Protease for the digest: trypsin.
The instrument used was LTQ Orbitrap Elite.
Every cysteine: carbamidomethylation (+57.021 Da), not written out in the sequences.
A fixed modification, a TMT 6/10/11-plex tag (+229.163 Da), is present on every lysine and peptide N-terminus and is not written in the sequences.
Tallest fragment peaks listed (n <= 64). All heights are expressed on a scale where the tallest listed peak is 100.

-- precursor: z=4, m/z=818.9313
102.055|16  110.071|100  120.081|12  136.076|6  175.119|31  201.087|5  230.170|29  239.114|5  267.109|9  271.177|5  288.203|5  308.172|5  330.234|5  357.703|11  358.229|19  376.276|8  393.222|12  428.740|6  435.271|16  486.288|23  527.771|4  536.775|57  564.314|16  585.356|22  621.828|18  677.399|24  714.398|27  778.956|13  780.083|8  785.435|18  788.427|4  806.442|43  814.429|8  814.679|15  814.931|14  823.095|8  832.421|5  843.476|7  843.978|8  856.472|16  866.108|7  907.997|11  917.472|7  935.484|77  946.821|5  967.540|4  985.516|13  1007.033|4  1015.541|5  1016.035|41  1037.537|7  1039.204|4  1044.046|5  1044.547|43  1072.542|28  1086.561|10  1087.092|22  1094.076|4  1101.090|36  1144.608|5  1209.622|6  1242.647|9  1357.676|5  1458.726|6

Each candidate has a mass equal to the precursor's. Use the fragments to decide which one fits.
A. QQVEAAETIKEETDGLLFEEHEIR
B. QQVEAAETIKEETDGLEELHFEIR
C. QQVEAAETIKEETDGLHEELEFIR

QQVEAAETIKEETDGLHEELEFIR, candidate C. Series b and y, matched ions: 25 for A, 26 for B and 34 for C.

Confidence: firm, 99%
Matched peaks: 102.055 immonium E | 110.071 immonium H | 120.081 immonium F | 175.119 y1 | 201.087 internal-EA | 230.170 tag ion | 239.114 internal-HE-CO | 267.109 internal-HE | 271.177 y2-NH3 | 288.203 y2 | 308.172 internal-GLH | 330.234 a1 | 358.229 b1 | 435.271 y3 | 486.288 b2 | 527.771 y8-H2O²⁺ | 536.775 y8²⁺ | 564.314 y4 | 585.356 b3 | 621.828 y10²⁺ | 677.399 y5 | 714.398 b4 | 778.956 b10²⁺ | 780.083 b17³⁺ | 785.435 b5 | 788.427 y6-H2O | 806.442 y6 | 814.429 prec-H2O⁴⁺ | 814.679 prec-NH3⁴⁺ | 814.931 prec-NH3⁴⁺ M+1 | 823.095 b18³⁺ | 843.476 b11²⁺ | 843.978 b11²⁺ M+1 | 856.472 b6 | 866.108 b19³⁺ | 907.997 b12²⁺ | 917.472 y7-H2O | 935.484 y7 | 946.821 b21³⁺ | 985.516 b7 | 1007.033 b14-H2O²⁺ | 1016.035 b14²⁺ | 1037.537 y15²⁺ | 1044.547 b15²⁺ | 1072.542 y8 | 1086.561 b8 | 1094.076 y16²⁺ | 1101.090 b16²⁺ | 1144.608 y17²⁺ | 1242.647 y10 | 1357.676 y11 | 1458.726 y12